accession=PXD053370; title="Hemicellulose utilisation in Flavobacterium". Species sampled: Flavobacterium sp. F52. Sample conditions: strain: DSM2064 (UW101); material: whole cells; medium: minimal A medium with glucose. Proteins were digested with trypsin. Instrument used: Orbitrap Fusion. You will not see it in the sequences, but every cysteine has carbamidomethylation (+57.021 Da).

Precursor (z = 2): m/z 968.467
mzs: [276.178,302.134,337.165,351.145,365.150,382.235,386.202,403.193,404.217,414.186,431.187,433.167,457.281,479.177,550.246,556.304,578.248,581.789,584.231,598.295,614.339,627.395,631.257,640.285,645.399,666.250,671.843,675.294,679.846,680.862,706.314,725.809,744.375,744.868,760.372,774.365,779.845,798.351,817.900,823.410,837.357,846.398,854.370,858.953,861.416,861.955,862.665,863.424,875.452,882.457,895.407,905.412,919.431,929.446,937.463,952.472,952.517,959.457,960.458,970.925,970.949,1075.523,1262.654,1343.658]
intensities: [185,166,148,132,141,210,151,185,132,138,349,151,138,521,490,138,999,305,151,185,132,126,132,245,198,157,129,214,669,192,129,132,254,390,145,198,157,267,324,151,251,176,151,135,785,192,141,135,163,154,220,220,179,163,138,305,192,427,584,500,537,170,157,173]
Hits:
1. VDSFEPVSSNNDLKEQK - 99%
Monoisotopic mass: 1934.9222 Da | Intensity explained: 43% | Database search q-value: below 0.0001
Assignments:
  302.134 b3
  386.202 y3-H2O
  404.217 y3
  431.187 b4-H2O
  479.177 int DSFE
  550.246 a5
  578.248 b5
  581.789 y10^2
  627.395 y5-H2O
  645.399 y5
  675.294 b6
  679.846 y12^2
  744.375 y13^2
  774.365 b7
  817.900 y14^2
  861.416 b8
  895.407 b16^2
  959.457 p-H2O^2
  1075.523 y9